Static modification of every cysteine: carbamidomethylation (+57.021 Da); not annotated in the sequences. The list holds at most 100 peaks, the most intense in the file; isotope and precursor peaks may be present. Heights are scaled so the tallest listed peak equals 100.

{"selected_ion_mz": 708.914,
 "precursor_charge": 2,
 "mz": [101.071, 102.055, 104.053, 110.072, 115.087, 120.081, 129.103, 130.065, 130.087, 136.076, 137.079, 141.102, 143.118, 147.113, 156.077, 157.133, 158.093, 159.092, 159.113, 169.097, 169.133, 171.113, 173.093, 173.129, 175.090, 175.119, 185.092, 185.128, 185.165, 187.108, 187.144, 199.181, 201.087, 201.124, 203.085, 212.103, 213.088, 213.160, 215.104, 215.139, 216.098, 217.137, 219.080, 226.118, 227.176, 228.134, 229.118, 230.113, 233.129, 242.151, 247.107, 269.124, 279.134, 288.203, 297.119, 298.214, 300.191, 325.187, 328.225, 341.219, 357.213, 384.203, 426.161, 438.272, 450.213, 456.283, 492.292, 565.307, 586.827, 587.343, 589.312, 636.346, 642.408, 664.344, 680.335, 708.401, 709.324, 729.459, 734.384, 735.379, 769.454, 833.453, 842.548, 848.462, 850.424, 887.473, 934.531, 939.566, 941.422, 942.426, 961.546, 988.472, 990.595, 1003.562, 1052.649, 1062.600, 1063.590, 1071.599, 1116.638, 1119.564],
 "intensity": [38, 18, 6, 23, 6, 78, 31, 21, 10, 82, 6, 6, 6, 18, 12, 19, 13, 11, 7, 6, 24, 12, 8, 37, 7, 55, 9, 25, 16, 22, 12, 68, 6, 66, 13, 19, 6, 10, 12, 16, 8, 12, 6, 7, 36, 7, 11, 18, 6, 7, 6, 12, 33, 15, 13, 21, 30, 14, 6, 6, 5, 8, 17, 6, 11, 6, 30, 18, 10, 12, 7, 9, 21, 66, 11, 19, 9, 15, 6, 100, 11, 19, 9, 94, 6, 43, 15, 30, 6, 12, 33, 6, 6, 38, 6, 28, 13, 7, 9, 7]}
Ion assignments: 175.119 y1, 492.292 y4, 664.344 y6, 735.379 y7, 848.462 y8, 961.546 y9, 1062.600 y10, 227.176 b2, 456.283 b4, 158.093 y1-NH3, 589.312 y5-H2O, 586.827 y11-H2O(2+), 438.272 b4-H2O, 199.181 a2, 242.151 int(LAG), 298.214 int(LLA), 328.225 int(TLL), 101.071 imm. Q, 120.081 imm. F
Putative IDs:
1) LLQTLLAGDVFAR (prob. 0.99)
Mods: none
Molecular formula: C65H109N17O18
Backbone bonds with an ion: 8 of 12
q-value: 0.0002
Protein match: CCR4-NOT transcription complex subunit 11 (Tb08.26N11.430, Q581Y6)
Residues: 282-294
Organism: Trypanosoma brucei
Residues the ladder does not order: G8-D9, V10-A12

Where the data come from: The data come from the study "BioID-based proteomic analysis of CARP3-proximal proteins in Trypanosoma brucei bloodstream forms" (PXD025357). The origin of the sample is Trypanosoma brucei. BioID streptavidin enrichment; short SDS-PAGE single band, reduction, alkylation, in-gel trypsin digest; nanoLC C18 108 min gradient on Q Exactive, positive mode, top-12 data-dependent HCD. Sample conditions: material: cells; time: bloodstream form. The protease used was trypsin. Run on Q Exactive. Peaks come from MaxQuant's processed lists, in which most multiply charged fragments are given as 1+.